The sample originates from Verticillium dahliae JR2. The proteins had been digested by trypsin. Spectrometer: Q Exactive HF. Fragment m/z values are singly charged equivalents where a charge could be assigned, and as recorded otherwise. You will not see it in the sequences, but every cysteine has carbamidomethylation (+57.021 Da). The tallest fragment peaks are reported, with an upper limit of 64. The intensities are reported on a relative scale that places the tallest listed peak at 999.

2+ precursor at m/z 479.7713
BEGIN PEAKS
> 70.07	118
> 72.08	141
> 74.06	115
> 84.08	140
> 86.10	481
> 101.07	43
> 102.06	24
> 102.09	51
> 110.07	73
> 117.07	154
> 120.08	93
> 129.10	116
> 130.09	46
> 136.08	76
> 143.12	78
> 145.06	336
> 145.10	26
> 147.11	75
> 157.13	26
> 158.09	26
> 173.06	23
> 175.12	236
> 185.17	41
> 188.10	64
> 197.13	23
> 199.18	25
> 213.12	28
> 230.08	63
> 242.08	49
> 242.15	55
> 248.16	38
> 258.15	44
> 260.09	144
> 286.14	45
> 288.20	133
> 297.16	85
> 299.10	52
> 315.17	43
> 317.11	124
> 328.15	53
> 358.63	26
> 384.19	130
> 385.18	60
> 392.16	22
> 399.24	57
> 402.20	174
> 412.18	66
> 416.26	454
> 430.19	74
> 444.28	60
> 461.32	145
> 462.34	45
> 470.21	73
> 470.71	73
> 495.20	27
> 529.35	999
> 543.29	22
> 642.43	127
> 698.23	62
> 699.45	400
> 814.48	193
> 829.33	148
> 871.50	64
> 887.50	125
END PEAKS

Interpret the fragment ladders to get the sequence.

The neutral mass calculated from the precursor m/z 479.7713 and charge 2+ is 957.528 Da.

y fragments, read from the C-terminus, starting with one water and one proton (19.018):
y1 175.12: +156.10 = R
y2 288.20: +113.08 = L/I
y3 416.26: +128.06 = Q
y4 529.35: +113.09 = L/I
y5 642.43: +113.08 = L/I
y6 699.45: +57.02 = G
y7 814.48: +115.03 = D
y8 871.50: +57.02 = G
Mass difference, last y ion to MH+: 87.04 = S

b series, read from the N-terminus, starting from a proton (1.007):
b2 145.06: +144.05 = a gap that may be G + S (this step gives no order)
b3 260.09: +115.03 = D
b4 317.11: +57.02 = G
b5 430.19: +113.08 = L/I

The matched peptide reads SGDGLIQIR and has a calculated mass of 957.524 Da. The steps do not tell L from I, so the letters chosen there are not shown by the ladders.

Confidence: secure
Annotated peaks: 175.12 = y(1)+ | 288.20 = y(2)+ | 416.26 = y(3)+ | 529.35 = y(4)+ | 642.43 = y(5)+ | 699.45 = y(6)+ | 814.48 = y(7)+ | 871.50 = y(8)+ | 145.06 = b(2)+ | 260.09 = b(3)+ | 317.11 = b(4)+ | 430.19 = b(5)+ | 158.09 = y(1)-NH3+ | 399.24 = y(3)-NH3+ | 242.08 = b(3)-H2O+ | 299.10 = b(4)-H2O+ | 412.18 = b(5)-H2O+ | 117.07 = a(2)+ | 402.20 = a(5)+ | 173.06 = int. GD | 230.08 = int. GDG | 242.15 = int. IQ | 286.14 = int. DGL | 86.10 = Imm-L/I | 101.07 = Imm-Q